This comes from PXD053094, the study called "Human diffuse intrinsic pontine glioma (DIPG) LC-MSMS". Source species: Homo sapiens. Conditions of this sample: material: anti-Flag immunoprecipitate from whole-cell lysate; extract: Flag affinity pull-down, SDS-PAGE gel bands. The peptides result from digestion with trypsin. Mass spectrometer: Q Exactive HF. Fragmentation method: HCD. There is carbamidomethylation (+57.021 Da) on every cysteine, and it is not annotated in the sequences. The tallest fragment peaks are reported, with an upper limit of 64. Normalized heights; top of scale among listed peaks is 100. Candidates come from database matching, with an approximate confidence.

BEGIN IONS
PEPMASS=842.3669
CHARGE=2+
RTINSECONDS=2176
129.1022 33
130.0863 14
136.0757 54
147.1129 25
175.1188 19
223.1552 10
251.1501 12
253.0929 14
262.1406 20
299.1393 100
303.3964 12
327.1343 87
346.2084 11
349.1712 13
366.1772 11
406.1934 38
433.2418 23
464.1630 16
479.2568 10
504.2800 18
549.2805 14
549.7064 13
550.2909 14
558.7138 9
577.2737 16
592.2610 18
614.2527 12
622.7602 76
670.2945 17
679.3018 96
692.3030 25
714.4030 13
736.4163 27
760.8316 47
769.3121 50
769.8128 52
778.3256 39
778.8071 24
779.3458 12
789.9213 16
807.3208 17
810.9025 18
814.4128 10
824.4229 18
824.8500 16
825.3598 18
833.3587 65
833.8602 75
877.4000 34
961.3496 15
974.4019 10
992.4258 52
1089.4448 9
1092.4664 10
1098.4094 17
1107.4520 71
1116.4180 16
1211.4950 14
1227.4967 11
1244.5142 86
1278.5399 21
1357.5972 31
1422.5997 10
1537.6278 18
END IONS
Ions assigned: 147.1129 y1 +K; 262.1406 y2 +D; 349.1712 y3 +S; 406.1934 y4 +G; 592.2610 y6 +GE; 877.4000 y8 +RE; 992.4258 y9 +D; 1107.4520 y10 +D; 1244.5142 y11 +H; 622.7602 y11++; 1357.5972 y12 +L; 679.3018 y12++; 760.8316 y13++ +Y; 327.1343 b2 +YY; 577.2737 b4 +LH; 692.3030 b5 +D; 807.3208 b6 +D; 1092.4664 b8 +RE; 1278.5399 b10 +GE; 1422.5997 b12 +GS; 1537.6278 b13 +D; 769.3121 b13++; 129.1022 y1-H2O; 130.0863 y1-NH3; 1089.4448 y10-H2O; 1227.4967 y11-NH3; 614.2527 y11-NH3++; 670.2945 y12-H2O++; 299.1393 a2; 549.2805 a4; 833.3587 p-H2O++; 833.8602 p-NH3++; 223.1552 int LH-CO; 251.1501 int LH; 253.0929 int HD; 366.1772 int LHD; 136.0757 imm Y; 769.8128 b13++ M+1
Top hit: YYLHDDREGEGSDK
ID confidence: confident, 99%
Lower-ranked matches: none
Chemical formula: C71H102N20O28 | Error: +1.2 ppm | Matched intensity: 76% | From protein: Thyroid hormone receptor-associated protein 3 (THRAP3, Q9Y2W1) | Neutral mass: 1682.719 Da | Residues whose order the peaks leave open: R7-E8, G9-E10